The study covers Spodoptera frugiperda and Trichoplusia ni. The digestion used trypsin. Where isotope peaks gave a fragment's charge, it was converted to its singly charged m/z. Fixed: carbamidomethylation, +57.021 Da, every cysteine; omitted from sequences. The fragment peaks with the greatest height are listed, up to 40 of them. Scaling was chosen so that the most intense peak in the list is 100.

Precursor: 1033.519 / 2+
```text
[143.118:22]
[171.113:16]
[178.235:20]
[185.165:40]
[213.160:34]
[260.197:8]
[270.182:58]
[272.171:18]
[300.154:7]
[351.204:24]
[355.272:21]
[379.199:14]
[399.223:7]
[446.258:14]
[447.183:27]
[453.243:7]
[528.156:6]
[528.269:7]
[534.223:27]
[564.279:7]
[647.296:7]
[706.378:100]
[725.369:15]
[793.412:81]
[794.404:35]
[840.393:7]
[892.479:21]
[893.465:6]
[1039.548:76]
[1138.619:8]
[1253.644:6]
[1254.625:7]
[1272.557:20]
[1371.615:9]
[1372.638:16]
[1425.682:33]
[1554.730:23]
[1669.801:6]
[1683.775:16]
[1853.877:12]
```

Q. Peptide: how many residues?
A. The peptide has 19 residues.

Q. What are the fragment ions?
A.
| m/z | ion |
|---|---|
| 143.118 | internal GL-28 |
| 171.113 | internal GL |
| 185.165 | a2 |
| 213.160 | b2 |
| 260.197 | y2 |
| 270.182 | b3 |
| 300.154 | internal GLE |
| 399.223 | internal VGLE |
| 446.258 | y4 |
| 706.378 | y6 |
| 793.412 | y7 |
| 892.479 | y8 |
| 1039.548 | y9 |
| 1138.619 | y10 |
| 1253.644 | y11 |
| 1425.682 | y13 |
| 1554.730 | y14 |
| 1683.775 | y15 |
| 1853.877 | y17 |

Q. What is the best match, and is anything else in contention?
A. LVGLEEGDDVFVSPYADLK - 99%

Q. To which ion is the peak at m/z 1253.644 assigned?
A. The ion at m/z 1253.644 is y11, corresponding to the last 11 residues (DVFVSPYADLK), charge 1+.

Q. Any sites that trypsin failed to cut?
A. Missed cleavages: none.

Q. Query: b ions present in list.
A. b2 and b3.